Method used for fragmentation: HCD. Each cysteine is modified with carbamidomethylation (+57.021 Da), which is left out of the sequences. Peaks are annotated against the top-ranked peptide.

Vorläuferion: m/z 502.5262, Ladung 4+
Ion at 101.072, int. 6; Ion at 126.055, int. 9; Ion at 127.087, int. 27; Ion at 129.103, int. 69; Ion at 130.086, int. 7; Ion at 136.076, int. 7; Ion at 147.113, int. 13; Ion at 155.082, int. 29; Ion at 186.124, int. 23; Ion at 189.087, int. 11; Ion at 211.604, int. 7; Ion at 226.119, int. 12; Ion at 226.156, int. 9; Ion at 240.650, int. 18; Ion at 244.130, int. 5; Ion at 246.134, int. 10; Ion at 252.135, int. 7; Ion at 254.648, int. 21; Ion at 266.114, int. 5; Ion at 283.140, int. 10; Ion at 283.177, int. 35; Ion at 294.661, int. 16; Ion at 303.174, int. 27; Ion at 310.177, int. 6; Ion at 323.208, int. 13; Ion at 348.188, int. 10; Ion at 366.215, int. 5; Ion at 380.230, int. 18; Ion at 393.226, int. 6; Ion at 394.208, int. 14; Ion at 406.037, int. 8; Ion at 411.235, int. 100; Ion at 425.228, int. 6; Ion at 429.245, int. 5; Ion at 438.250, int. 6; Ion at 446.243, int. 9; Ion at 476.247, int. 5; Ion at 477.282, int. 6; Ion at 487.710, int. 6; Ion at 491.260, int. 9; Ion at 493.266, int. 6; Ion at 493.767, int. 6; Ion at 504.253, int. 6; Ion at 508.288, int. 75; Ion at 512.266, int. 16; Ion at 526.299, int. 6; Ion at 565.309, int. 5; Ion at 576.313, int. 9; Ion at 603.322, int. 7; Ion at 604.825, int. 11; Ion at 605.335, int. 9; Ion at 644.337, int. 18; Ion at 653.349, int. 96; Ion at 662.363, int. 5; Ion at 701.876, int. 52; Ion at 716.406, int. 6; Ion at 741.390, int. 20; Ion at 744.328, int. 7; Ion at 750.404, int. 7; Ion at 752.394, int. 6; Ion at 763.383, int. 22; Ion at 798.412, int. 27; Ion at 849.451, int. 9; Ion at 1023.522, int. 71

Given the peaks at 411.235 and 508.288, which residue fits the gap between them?
A gap of 97.053 fits proline (P), residue mass 97.053.

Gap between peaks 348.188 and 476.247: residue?
The gap is 128.059, which matches glutamine (Q), residue mass 128.059.

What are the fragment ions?
y1	147.113
y4	348.188
y5	476.247
y7	644.337
y8	741.390
y9	798.412
y11	1023.522
y11++	512.266
y12++	576.313
y13++	604.825
y14++	653.349
y15++	701.876
y16++	750.404
b2	226.156
b4	411.235
b5	508.288
b5++	254.648
b6++	303.174
y1-H2O	129.103
y1-NH3	130.086
b4-H2O	393.226
b4-NH3	394.208
b5-NH3	491.260
b5-NH3++	246.134
b6-NH3++	294.661
int. GP-CO	127.087
int. GP	155.082
int. GK	186.124
int. PQ	226.119
int. GPP	252.135
int. PQG	283.140
int. PGK	283.177
int. PPGK	380.230
int. PPPPG	446.243
int. PPPGK	477.282
int. PGKPQG	565.309
immonium Q	101.072

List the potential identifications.
KPQGPPPPGKPQGPPAQGGSK, probability 0.99

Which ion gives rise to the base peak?
For m/z 411.235, the assignment is b4: the first 4 residues (KPQG), charge 1+.